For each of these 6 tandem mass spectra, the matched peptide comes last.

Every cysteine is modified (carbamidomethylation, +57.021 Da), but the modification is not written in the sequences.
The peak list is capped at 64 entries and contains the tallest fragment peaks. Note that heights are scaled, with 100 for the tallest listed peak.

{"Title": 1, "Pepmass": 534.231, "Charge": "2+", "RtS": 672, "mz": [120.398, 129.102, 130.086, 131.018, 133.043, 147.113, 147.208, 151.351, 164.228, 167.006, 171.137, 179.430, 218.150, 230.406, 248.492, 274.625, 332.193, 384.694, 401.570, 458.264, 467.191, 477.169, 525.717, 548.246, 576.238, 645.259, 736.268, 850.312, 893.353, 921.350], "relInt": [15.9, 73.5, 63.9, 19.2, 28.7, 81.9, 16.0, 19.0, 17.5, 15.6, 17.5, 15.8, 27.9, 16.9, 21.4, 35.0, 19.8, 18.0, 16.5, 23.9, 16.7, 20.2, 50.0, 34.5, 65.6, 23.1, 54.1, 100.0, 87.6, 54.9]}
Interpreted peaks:
- y1, 147.113
- y2, 218.150
- y3, 332.193
- b3, 477.169
- b4, 576.238
- b5, 736.268
- b6, 850.312
- b7, 921.350
- y1-H2O, 129.102
- y1-NH3, 130.086
- a4, 548.246
- a7, 893.353
- parent-NH3^2, 525.717
- immonium C(cam), 133.043
Rank 1: RCCVCNAK
Reliability: confident, 99%

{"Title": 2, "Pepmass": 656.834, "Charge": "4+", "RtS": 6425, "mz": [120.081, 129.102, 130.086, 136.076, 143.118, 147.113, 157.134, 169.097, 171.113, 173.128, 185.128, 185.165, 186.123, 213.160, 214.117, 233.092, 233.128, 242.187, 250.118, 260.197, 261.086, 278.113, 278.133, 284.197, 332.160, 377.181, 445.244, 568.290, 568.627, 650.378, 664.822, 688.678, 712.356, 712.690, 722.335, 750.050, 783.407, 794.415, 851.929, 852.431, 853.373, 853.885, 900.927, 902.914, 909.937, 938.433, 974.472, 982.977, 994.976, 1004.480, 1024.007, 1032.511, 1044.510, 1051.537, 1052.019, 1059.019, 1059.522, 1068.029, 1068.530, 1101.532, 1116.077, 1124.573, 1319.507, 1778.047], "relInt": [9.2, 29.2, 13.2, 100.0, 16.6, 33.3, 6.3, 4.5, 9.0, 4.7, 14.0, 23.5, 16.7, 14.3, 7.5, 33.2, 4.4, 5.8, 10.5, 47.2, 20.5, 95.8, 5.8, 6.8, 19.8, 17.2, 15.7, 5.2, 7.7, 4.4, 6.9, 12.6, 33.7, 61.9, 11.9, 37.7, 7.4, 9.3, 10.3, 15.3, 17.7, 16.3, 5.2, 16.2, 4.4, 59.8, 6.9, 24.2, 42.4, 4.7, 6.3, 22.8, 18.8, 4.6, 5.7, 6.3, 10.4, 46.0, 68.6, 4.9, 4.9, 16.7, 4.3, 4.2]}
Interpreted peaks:
- y1, 147.113
- y2, 260.197
- y12^2, 794.415
- y13^2, 851.929
- y13^3, 568.290
- y15^2, 982.977
- y16^2, 1032.511
- y16^3, 688.678
- y17^2, 1068.029
- y17^3, 712.356
- y18^2, 1124.573
- y18^3, 750.050
- b2, 278.113
- b3, 377.181
- y1-H2O, 129.102
- y1-NH3, 130.086
- y2-H2O, 242.187
- y14-NH3^2, 900.927
- y15-NH3^2, 974.472
- y16-NH3^2, 1024.007
- y17-H2O^2, 1059.019
- y17-NH3^2, 1059.522
- b2-NH3, 261.086
- a2, 250.118
- int(AV-CO), 143.118
- int(IA-CO), 157.134
- int(AV), 171.113
- int(IA), 185.128
- int(VI-CO), 185.165
- int(NV-CO), 186.123
- int(VI), 213.160
- int(NV), 214.117
- int(VIA), 284.197
- immonium F, 120.081
- immonium Y, 136.076
- y13^3+i, 568.627
- y17^3+i, 712.690
- y13^2+i, 852.431
- y17^2+i, 1068.530
Rank 1: YNVIAVFDDRPCVVRMWQDLK
Reliability: fairly confident, 90%

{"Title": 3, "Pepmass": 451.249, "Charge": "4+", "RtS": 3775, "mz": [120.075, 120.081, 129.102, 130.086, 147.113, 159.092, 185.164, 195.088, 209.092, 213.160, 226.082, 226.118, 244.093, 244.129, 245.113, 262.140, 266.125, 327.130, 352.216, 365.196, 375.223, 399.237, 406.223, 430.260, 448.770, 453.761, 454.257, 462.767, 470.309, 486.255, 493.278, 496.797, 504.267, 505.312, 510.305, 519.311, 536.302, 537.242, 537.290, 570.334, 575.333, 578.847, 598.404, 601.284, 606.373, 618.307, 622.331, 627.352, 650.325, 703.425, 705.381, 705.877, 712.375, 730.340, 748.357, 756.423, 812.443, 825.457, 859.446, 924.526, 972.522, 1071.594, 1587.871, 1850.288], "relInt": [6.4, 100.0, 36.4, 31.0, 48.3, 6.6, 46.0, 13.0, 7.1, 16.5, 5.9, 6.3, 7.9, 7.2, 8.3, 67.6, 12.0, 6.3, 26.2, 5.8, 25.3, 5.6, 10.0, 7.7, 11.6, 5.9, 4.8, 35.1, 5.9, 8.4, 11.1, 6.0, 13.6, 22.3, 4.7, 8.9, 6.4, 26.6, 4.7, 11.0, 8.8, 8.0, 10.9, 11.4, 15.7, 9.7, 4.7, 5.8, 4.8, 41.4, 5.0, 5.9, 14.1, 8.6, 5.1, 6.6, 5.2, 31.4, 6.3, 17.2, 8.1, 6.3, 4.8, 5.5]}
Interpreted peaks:
- y1, 147.113
- y2, 262.140
- y3, 375.223
- y4, 504.267
- y5, 618.307
- b2, 213.160
- b4, 470.309
- b5, 598.404
- b8, 924.526
- b8^2, 462.767
- b9^2, 519.311
- y1-H2O, 129.102
- y1-NH3, 130.086
- y2-H2O, 244.129
- y2-NH3, 245.113
- y4-H2O, 486.255
- y5-NH3, 601.284
- y6-NH3, 748.357
- b8-H2O^2, 453.761
- b8-NH3^2, 454.257
- b9-H2O^2, 510.305
- b12-H2O^2, 705.381
- b12-NH3^2, 705.877
- a2, 185.164
- int(NE-H2O), 226.082
- int(NE), 244.093
- int(PND), 327.130
- immonium F, 120.081
Rank 1: IVTRKPNDIFNEIDK
Reliability: confident, 99%

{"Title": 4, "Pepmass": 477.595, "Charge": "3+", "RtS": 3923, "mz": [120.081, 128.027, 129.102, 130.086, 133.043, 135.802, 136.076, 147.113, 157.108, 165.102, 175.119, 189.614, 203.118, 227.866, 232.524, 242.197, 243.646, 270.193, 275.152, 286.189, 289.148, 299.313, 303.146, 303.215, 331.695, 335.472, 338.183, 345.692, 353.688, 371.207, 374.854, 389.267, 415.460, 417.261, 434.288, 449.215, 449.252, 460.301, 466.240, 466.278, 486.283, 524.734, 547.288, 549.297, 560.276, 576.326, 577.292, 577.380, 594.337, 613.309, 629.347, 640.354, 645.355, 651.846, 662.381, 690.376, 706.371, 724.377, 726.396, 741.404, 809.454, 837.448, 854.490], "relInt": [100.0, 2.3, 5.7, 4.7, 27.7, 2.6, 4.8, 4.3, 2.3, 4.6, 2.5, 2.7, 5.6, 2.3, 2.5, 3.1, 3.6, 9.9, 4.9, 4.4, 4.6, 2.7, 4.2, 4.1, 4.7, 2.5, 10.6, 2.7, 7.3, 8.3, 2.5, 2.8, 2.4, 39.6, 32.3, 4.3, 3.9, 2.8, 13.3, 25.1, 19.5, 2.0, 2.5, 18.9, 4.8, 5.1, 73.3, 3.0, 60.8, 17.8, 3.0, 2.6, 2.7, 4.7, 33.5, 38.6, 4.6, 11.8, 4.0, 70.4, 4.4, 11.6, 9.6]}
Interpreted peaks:
- y1, 147.113
- y2, 303.215
- y3, 466.278
- y4, 594.337
- y5, 741.404
- y5^2, 371.207
- y6, 854.490
- b2, 270.193
- b3, 417.261
- b4, 577.292
- b4^2, 289.148
- b5, 690.376
- b5^2, 345.692
- b6, 837.448
- y1-H2O, 129.102
- y1-NH3, 130.086
- y2-NH3, 286.189
- y3-NH3, 449.252
- y4-H2O, 576.326
- y5-NH3, 724.377
- a2, 242.197
- a3, 389.267
- a4, 549.297
- a5, 662.381
- a6, 809.454
- immonium F, 120.081
- immonium C(cam), 133.043
- immonium Y, 136.076
Rank 1: RIFCIFQYRK
Reliability: confident, 99%

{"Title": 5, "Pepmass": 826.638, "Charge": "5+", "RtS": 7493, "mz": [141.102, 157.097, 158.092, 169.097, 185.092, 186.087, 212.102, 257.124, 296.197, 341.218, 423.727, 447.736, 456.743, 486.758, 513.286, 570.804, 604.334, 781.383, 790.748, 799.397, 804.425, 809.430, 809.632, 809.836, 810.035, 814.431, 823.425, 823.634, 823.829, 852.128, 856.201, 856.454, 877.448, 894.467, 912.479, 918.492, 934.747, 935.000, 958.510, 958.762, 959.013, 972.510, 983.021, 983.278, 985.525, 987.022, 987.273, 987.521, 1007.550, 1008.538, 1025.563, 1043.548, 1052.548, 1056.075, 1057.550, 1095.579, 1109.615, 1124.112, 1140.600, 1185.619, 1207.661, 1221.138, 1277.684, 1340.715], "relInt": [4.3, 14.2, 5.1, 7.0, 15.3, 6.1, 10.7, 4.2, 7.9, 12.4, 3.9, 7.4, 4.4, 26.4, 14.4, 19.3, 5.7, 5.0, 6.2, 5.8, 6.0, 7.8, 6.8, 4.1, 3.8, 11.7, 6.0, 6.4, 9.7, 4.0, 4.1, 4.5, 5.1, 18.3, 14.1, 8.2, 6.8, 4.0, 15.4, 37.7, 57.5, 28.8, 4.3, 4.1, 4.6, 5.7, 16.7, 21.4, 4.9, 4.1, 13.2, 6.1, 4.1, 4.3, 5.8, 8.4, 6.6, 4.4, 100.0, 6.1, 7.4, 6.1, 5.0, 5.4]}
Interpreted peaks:
- y3, 341.218
- y18^2, 1056.075
- y20^2, 1185.619
- y20^3, 790.748
- y21^2, 1221.138
- y21^3, 814.431
- y22^2, 1277.684
- y22^3, 852.128
- y24^3, 918.492
- y28^3, 1057.550
- b2, 185.092
- b8^2, 423.727
- a2, 157.097
Rank 1: SPNPSLLHLCGSLAQLACVEPVRLQAWLTRMTTSPPK
Reliability: fairly confident, 90%

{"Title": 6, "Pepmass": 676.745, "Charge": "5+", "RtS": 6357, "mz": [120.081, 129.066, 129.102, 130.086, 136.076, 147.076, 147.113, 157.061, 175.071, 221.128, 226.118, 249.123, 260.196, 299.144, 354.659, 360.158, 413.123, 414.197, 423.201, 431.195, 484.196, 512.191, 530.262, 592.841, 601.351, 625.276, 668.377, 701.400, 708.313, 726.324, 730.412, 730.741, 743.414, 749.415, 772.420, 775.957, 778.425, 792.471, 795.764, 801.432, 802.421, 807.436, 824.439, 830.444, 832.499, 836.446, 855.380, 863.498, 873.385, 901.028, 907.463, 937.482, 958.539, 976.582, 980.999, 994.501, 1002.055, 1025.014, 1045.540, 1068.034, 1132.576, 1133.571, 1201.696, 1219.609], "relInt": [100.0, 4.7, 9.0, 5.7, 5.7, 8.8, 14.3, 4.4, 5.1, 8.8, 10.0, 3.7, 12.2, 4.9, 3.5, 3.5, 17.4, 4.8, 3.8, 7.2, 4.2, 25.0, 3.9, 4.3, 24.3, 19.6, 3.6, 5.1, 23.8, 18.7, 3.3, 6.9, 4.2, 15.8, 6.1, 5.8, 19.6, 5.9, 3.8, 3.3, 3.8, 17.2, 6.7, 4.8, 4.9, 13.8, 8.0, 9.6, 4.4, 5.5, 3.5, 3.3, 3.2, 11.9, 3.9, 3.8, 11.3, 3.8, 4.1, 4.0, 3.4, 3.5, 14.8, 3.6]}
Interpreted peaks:
- y1, 147.113
- y2, 260.196
- y8, 863.498
- y9, 976.582
- y11, 1201.696
- y11^2, 601.351
- y14^2, 775.957
- y15^2, 832.499
- y16^2, 901.028
- y17^2, 958.539
- y18^2, 1002.055
- y18^3, 668.377
- y19^3, 701.400
- y20^3, 730.412
- y21^3, 749.415
- y22^3, 778.425
- y23^3, 807.436
- y24^3, 836.446
- b3, 413.123
- b4, 512.191
- b5, 625.276
- b6, 726.324
- b7, 873.385
- y1-H2O, 129.102
- y1-NH3, 130.086
- y11-NH3^2, 592.841
- b6-H2O, 708.313
- b6-H2O^2, 354.659
- b7-H2O, 855.380
- a4, 484.196
- int(SS-CO), 147.076
- int(SS-H2O), 157.061
- int(SS), 175.071
- int(TF-CO), 221.128
- int(PQ), 226.118
- int(TF), 249.123
- immonium F, 120.081
- y20^3+i, 730.741
Rank 1: DCHVLTFSSSGSVSDHLVLHPQLATGNFIIK
Reliability: confident, 99%

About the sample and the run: The digest was prepared with trypsin. Instrument = Orbitrap Exploris 480; fragmentation = HCD.